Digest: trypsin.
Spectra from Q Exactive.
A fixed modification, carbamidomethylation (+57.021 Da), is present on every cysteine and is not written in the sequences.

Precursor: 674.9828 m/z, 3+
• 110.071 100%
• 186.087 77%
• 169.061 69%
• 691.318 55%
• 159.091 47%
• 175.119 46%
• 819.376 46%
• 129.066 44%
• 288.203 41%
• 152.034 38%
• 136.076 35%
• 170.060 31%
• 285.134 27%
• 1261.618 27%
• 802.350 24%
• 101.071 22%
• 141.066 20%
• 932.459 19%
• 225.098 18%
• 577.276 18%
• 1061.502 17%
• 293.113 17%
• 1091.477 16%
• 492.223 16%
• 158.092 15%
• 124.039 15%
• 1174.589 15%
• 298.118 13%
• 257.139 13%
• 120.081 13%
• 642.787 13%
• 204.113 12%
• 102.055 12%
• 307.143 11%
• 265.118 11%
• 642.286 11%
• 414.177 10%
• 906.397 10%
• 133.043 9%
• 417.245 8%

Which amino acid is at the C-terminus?
Arginine, written R.

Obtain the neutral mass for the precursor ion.
Applying (m/z − 1.00728) × 3 yields 2021.927 Da.

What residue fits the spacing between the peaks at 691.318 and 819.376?
The distance between the peaks is 128.058, which fits the residue mass of glutamine (Q), 128.059.

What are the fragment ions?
{"175.119": "y1+ +R", "288.203": "y2+ +L", "417.245": "y3+ +E", "577.276": "y4+ +C", "691.318": "y5+ +N", "819.376": "y6+ +Q", "932.459": "y7+ +I", "1061.502": "y8+ +E", "1174.589": "y9+ +L", "1261.618": "y10+ +S", "186.087": "b2+ +GQ", "1091.477": "b9+", "802.350": "y6-NH3+", "169.061": "b2-NH3+", "158.092": "a2+", "225.098": "int. HS", "257.139": "int. FH-CO", "265.118": "int. YE-CO", "285.134": "int. FH", "293.113": "int. YE", "414.177": "int. EFH", "101.071": "Q immonium", "102.055": "E immonium", "110.071": "H immonium", "120.081": "F immonium", "133.043": "C(cam) immonium", "136.076": "Y immonium"}

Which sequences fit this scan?
GQYEFHSLEIQNCELR
Chance of being right: 99%
Lower-ranked matches: none in contention